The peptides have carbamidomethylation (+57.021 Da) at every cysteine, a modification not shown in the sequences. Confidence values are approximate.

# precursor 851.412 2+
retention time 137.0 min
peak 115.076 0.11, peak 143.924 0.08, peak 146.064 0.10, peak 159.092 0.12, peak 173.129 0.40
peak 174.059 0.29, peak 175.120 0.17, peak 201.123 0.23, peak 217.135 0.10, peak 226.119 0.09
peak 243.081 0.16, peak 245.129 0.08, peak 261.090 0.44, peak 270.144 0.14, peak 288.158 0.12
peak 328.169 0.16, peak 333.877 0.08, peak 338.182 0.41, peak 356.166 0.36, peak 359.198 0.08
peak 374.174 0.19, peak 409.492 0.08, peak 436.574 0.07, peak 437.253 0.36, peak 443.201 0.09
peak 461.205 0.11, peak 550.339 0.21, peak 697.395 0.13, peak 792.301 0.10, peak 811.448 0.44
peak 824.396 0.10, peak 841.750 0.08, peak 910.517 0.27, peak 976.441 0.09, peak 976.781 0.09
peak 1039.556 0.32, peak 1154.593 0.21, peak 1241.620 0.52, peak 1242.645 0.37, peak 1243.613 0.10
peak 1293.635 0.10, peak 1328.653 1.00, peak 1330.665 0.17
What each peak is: 175.120 [y1], 338.182 [y2], 437.253 [y3], 550.339 [y4], 697.395 [y5], 811.448 [y6], 910.517 [y7], 1039.556 [y8], 1154.593 [y9], 1241.620 [y10], 1328.653 [y11], 174.059 [b1], 261.090 [b2], 374.174 [b3], 461.205 [b4], 792.301 [b7], 243.081 [b2-H2O], 356.166 [b3-H2O], 443.201 [b4-H2O], 146.064 [a1], 173.129 [int. SI-CO], 201.123 [int. SI], 270.144 [int. SIS-H2O], 288.158 [int. SIS]
Proposed sequence: (ac)-MSISSDEVNFLVYR
Certainty: 0.99
Modifications: acetylation on the N-terminus
Chemical formula: C75H116N18O25S
Intensity explained: 76%
Backbone bonds with an ion: 13 of 13
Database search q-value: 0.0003
Protein's organism: Mus musculus
Order not fixed by the main ion series: none

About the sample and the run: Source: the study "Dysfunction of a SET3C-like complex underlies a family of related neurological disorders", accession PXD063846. The sample analysed here came from Mus musculus. Conditions of this sample: strain: Flp-In T-REx 293; material: cells; genotype: TBLR1 knockout; treatment: bait: wild-type TBLR1-mCherry. enzyme=trypsin. Method used for fragmentation: HCD.